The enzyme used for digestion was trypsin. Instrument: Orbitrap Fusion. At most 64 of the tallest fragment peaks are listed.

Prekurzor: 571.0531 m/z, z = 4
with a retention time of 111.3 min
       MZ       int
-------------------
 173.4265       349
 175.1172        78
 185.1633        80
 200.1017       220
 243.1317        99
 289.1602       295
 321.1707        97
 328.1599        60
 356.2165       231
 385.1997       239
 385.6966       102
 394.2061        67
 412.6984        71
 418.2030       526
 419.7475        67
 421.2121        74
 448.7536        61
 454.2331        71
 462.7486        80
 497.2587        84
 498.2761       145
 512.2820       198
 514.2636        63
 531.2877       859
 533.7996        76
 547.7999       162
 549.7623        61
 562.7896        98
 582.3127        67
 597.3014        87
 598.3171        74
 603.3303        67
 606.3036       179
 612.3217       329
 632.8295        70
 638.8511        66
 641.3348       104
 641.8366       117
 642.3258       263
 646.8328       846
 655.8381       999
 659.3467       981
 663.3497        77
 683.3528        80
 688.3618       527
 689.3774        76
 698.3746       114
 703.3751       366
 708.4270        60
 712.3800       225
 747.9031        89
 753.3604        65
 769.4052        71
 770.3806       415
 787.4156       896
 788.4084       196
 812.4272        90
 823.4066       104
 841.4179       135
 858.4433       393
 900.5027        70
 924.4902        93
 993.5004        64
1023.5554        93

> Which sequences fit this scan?
1) RPDKDAQLVAESIAQQLENR (very high, 99%)

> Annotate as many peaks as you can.
y1	175.1172
int AQ	200.1017
int LE	243.1317
y2	289.1602
y5-H2O²⁺	321.1707
int AQQ	328.1599
y6-H2O²⁺	385.1997
y6-NH3²⁺	385.6966
y6²⁺	394.2061
y3	418.2030
y7-NH3²⁺	421.2121
b8-NH3²⁺	454.2331
b8²⁺	462.7486
b9²⁺	512.2820
y4-NH3	514.2636
y4	531.2877
b10²⁺	547.7999
y5-H2O	641.3348
y5-NH3	642.3258
b12-H2O²⁺	646.8328
b12²⁺	655.8381
y5	659.3467
b6	683.3528
b13-H2O²⁺	703.3751
b13²⁺	712.3800
b14²⁺	747.9031
y6-NH3	770.3806
y7-NH3	841.4179
y7	858.4433
b8	924.4902
b9	1023.5554